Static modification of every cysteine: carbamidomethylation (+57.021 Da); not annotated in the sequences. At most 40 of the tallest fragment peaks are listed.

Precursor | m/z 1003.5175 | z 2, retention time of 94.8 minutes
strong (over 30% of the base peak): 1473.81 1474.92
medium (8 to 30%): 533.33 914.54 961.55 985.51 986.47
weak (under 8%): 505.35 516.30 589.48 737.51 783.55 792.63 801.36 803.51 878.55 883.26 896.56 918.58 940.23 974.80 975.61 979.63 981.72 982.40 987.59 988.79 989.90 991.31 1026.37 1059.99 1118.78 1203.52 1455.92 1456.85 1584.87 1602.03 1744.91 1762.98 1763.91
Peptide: AGIYQPNGSSIDTLLTMPK
ID confidence: 0.99
Other contenders: none close
Modified residues: none
Molecular formula: C88H144N22O29S
Monoisotopic mass: 2005.0190 Da
Explained intensity: 67%
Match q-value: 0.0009
Protein match: U3 small nucleolar RNA-associated protein 22 (UTP22, P53254)
Residues: 193-211
Protein's organism: Saccharomyces cerevisiae
Observed mass: 2005.020 Da
Fragment annotation:
a5+ 505.35
b5-NH3+ 516.30
b5+ 533.33
y5+ 589.48
y14++ 737.51
b8-H2O+ 783.55
y15-H2O++ 792.63
b8+ 801.36
y7+ 803.51
y16++ 883.26
y8+ 918.58
y10+ 1118.78
b12+ 1203.52
y14-H2O+ 1455.92
y14-NH3+ 1456.85
y14+ 1473.81
y14+ isotope 1474.92
y15-NH3+ 1584.87
y15+ 1602.03
b17-H2O+ 1744.91
b17+ 1762.98
b17+ isotope 1763.91

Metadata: organism=Saccharomyces cerevisiae. The study looks for older proteins that are asymmetrically kept by budding yeast mother cells during division. Cells were synchronized in G1 with alpha-factor mating pheromone, then grown through one cycle while newly made proteins were labelled with a stable isotope amino acid. Mother and daughter cells were then separated and analysed in three datasets, each split into fractions. Experimental condition: material: mother cells; treatment: alpha-factor synchronization; time: one cell cycle after G1 release; fraction: fraction 11. For digestion, trypsin was used. Instrument of acquisition: LTQ Orbitrap. Fragments were measured at unit resolution, so match them within 0.5 m/z.